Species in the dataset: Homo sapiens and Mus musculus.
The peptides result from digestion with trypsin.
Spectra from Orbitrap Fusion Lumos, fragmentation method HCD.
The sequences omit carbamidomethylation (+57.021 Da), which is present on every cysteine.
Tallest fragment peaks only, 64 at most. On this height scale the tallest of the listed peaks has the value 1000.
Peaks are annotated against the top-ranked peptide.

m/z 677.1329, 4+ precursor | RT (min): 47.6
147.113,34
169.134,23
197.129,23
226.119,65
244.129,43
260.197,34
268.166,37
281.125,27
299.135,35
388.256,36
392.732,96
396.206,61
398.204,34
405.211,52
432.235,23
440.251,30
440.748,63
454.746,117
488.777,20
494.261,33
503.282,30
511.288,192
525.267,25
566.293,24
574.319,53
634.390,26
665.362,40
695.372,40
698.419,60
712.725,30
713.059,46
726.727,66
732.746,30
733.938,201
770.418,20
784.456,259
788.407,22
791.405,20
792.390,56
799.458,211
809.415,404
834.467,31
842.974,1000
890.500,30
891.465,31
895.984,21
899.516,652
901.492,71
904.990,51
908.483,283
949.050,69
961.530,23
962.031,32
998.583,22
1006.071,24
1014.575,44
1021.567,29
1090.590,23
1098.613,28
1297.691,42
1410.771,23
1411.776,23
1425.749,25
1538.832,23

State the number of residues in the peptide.
Residue count: 25.

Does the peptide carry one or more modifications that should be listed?
No.

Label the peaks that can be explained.
147.113 (y1 +K); 260.197 (y2 +I); 388.256 (y3 +Q); 503.282 (y4 +D); 574.319 (y5 +A); 784.456 (y7 +PL); 392.732 (y7^2+); 998.583 (y9 +TL); 634.390 (y11^2+ +LR); 698.419 (y12^2+ +Q); 733.938 (y13^2+ +A); 799.458 (y14^2+ +M); 842.974 (y15^2+ +S); 899.516 (y16^2+ +L); 949.050 (y17^2+ +V); 1006.071 (y18^2+ +N); 244.129 (b2 +DK); 440.251 (b4 +PV); 511.288 (b5 +A); 695.372 (b7 +PS); 809.415 (b8 +N); 405.211 (b8^2+); 908.483 (b9 +V); 454.746 (b9^2+); 1021.567 (b10 +L); 904.990 (b17^2+); 961.530 (b18^2+ +L); 834.467 (y15-NH3^2+); 226.119 (b2-H2O); 494.261 (b5-NH3); 791.405 (b8-H2O); 792.390 (b8-NH3); 396.206 (b8-H2O^2+); 891.465 (b9-NH3); 1090.590 (b11-H2O); 895.984 (b17-H2O^2+); 169.134 (int PV-CO); 197.129 (int PV); 268.166 (int PVA); 281.125 (int PSN-H2O); 299.135 (int PSN); 398.204 (int PSNV); 525.267 (int PLADQ); 566.293 (int PVAPSN); 962.031 (b18^2+ isotope)

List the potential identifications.
1. DKPVAPSNVLSMAQLRTLPLADQIK - secure

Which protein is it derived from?
DNA-directed RNA polymerase III subunit RPC5 (POLR3E, Q9NVU0, Homo sapiens), residues 259 to 283; it is shared, with other genes numbering 1.

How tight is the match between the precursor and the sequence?
Error in ppm: +2.9 (calculated m/z 677.1309).

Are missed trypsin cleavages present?
Missed sites: 1, after R16.